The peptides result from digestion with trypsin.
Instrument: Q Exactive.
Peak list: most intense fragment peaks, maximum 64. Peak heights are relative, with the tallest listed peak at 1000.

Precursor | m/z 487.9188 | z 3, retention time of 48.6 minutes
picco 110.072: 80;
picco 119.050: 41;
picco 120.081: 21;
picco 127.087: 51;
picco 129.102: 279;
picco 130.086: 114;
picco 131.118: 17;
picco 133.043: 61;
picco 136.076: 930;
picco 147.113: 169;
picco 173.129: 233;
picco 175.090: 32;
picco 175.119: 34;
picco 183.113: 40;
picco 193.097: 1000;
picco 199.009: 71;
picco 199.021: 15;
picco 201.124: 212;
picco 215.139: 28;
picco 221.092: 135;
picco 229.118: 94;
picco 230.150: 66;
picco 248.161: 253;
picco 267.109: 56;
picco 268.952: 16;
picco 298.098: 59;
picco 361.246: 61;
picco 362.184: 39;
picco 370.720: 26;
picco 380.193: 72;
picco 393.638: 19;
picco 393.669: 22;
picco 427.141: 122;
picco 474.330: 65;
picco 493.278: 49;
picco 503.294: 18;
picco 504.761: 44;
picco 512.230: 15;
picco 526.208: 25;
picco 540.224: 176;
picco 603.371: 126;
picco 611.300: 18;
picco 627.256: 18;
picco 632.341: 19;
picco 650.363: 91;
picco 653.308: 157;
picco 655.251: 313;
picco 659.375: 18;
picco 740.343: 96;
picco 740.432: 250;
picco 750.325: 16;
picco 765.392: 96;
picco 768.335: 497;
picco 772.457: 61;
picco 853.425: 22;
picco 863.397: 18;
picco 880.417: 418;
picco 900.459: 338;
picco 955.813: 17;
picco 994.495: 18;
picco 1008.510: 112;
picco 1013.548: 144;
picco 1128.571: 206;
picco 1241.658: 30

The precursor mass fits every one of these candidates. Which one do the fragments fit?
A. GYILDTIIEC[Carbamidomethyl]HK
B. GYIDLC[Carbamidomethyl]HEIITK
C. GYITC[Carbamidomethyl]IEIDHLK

Option B, GYIDLC[Carbamidomethyl]HEIITK. Matching b and y ions: 5 for A, 12 for B and 4 for C.

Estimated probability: 0.99
Identified fragments:
H immonium	110.072
y1-H2O	129.102
y1-NH3	130.086
C(cam) immonium	133.043
Y immonium	136.076
y1	147.113
a2	193.097
internal-IT	215.139
b2	221.092
internal-ID	229.118
y2-H2O	230.150
y2	248.161
internal-HE	267.109
internal-C[Carbamidomethyl]H	298.098
y3	361.246
internal-HEI-H2O	362.184
y6^2	370.720
internal-HEI	380.193
internal-C[Carbamidomethyl]HE	427.141
y4	474.330
internal-HEII	493.278
internal-DLC[Carbamidomethyl]H	526.208
internal-LC[Carbamidomethyl]HE	540.224
y5	603.371
y6	740.432
y7	900.459
y8	1013.548
y9	1128.571
y10	1241.658
Probably mixed in: SIAALKDDFNTLR (3+, m/z 488.60): y1 175.119, b2 201.124, y4 503.294, y5 650.363, y6 765.392, y7 880.417, y8 1008.510